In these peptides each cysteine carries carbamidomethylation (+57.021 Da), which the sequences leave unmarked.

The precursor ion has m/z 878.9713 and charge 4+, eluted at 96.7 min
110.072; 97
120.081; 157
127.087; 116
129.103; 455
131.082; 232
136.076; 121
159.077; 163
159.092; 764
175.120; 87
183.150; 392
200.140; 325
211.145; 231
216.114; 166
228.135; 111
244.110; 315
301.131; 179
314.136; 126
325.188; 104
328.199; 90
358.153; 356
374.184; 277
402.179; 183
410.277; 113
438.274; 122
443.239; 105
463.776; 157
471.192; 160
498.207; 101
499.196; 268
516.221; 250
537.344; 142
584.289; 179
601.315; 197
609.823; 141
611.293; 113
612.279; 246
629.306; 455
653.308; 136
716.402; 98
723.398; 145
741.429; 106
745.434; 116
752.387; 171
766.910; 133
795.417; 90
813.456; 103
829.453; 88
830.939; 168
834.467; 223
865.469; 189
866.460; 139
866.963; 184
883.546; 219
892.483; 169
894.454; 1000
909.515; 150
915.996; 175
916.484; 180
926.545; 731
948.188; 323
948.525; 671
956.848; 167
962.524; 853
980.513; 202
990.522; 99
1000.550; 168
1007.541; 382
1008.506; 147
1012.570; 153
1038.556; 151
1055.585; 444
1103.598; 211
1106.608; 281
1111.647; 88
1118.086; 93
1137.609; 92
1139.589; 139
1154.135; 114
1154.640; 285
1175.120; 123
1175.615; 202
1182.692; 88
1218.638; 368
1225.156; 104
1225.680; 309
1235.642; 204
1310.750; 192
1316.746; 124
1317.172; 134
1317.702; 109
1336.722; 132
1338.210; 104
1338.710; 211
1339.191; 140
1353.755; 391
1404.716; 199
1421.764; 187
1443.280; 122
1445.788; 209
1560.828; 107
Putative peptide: unidentified

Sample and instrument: Organisms in this study: Anolis carolinensis and Pogona vitticeps. Sample conditions: material: back skin. The protease here was trypsin. The fragmentation method was HCD, and the measurements were made on Orbitrap Exploris 480.